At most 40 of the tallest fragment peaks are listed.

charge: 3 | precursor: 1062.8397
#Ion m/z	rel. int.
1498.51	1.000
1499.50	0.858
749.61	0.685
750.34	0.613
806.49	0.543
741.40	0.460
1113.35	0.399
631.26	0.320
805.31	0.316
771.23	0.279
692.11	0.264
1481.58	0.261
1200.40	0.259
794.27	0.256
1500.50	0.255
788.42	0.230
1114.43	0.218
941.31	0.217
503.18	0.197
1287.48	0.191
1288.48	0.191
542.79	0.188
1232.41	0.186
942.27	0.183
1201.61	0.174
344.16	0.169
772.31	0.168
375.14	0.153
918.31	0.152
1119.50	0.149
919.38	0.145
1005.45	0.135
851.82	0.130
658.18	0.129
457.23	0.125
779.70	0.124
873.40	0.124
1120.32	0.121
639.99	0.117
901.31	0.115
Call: IDINSDFISNLSQQLPNSSGDFYQQAER
Reliability: confident
Runners-up: none found
Modifications: none
Calculated monoisotopic mass: 3185.4901 Da
Precursor error: +2.2 ppm
Share of listed intensity explained: 61%
Bond coverage: 16 of 27
Protein: Uncharacterized protein (HMPREF0389_01402, D6GTG4)
Peak identities:
mz,ion
375.14,y_3 +AER
503.18,y_4 +Q
631.26,y_5 +Q
794.27,y_6 +Y
941.31,y_7 +F
1113.35,y_9 +GD
1200.40,y_10 +S
1287.48,y_11 +S
1498.51,y_13 +PN
806.49,y_14(2+) +L
658.18,b_6
805.31,b_7 +F
918.31,b_8 +I
1005.45,b_9 +S
1119.50,b_10 +N
1232.41,b_11 +L
788.42,b_14(2+) +SQQ
1481.58,y_13-NH3
901.31,b_8-NH3
1114.43,y_9 M+1
1120.32,b_10 M+1
1288.48,y_11 M+1
1499.50,y_13 M+1

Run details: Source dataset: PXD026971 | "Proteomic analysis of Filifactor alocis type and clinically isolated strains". Sample organism: Filifactor alocis. Experimental condition: material: cells; medium: fastidious anaerobe agar; time: 3 days; extract: tryptic digest (PreOmics iST). Proteolytic enzyme: trypsin. The instrument in this experiment was Orbitrap Fusion; ions were fragmented by HCD. Expect fragment mass errors of up to 0.5 m/z.